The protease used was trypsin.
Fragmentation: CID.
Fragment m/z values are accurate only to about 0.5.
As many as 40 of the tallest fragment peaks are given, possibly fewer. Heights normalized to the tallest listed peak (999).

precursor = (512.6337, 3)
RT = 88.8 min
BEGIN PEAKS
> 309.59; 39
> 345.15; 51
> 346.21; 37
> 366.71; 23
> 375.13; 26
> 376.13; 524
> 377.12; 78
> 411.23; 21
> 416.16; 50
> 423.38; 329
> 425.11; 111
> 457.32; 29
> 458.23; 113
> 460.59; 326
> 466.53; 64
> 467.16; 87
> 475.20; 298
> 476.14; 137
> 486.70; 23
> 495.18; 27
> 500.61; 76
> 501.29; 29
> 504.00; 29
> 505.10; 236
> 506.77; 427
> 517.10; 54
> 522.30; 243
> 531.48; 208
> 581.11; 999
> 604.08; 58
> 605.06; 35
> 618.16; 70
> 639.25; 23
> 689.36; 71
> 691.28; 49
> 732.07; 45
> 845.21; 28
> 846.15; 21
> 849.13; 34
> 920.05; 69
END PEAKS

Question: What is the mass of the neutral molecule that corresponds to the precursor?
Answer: Mass (neutral) 1534.879 Da, computed as (m/z − 1.00728) × 3.

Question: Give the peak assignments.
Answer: 376.13 = y1 +K(tmt) | 475.20 = y2 +V | 691.28 = y4 +SE | 618.16 = y9++ | 366.71 = b5++ | 423.38 = b6++ +L | 467.16 = b7++ +S | 531.48 = b8++ +E | 581.11 = b9++ +V | 458.23 = y2-NH3 | 522.30 = b8-H2O++ | 506.77 = precursor-H2O+++ | 377.12 = y1 iso1

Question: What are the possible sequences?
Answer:
- (tmt)-AC(cam)LSALSEVK(tmt), 0.99